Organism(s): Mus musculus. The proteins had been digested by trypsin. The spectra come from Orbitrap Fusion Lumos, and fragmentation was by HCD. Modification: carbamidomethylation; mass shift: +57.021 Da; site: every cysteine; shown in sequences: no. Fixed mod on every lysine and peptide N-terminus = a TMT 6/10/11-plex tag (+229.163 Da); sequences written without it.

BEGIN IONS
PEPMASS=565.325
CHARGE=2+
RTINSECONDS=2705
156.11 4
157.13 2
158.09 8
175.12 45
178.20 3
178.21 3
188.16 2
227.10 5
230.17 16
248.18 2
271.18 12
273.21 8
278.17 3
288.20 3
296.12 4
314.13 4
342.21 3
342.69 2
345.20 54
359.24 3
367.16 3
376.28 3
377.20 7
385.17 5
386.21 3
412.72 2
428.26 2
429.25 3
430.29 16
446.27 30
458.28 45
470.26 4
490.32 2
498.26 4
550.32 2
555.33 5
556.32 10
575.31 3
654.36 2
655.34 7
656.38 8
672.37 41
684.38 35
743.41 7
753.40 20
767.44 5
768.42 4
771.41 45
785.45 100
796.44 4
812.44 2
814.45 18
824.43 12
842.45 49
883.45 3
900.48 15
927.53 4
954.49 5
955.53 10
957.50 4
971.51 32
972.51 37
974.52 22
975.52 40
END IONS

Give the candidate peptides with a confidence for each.
* DLPESALR [confident, 99%]

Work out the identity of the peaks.
y1+ at 175.12 | y2+ at 288.20 | y3+ at 359.24 | y4+ at 446.27 | y5+ at 575.31 | y6+ at 672.37 | y7+ at 785.45 | b1+ at 345.20 | b2+ at 458.28 | b3+ at 555.33 | b4+ at 684.38 | b5+ at 771.41 | b6+ at 842.45 | b7+ at 955.53 | y1-NH3+ at 158.09 | y2-NH3+ at 271.18 | y3-NH3+ at 342.21 | y4-H2O+ at 428.26 | y4-NH3+ at 429.25 | y6-H2O+ at 654.36 | y6-NH3+ at 655.34 | y7-H2O+ at 767.44 | y7-NH3+ at 768.42 | b5-H2O+ at 753.40 | b6-H2O+ at 824.43 | a2+ at 430.29 | a4+ at 656.38 | a5+ at 743.41 | a6+ at 814.45 | a7+ at 927.53 | parent-H2O++ at 556.32 | int PE at 227.10 | int PES-H2O at 296.12 | int PES at 314.13 | int PESA at 385.17 | int PESAL at 498.26 | cleaved tag at 230.17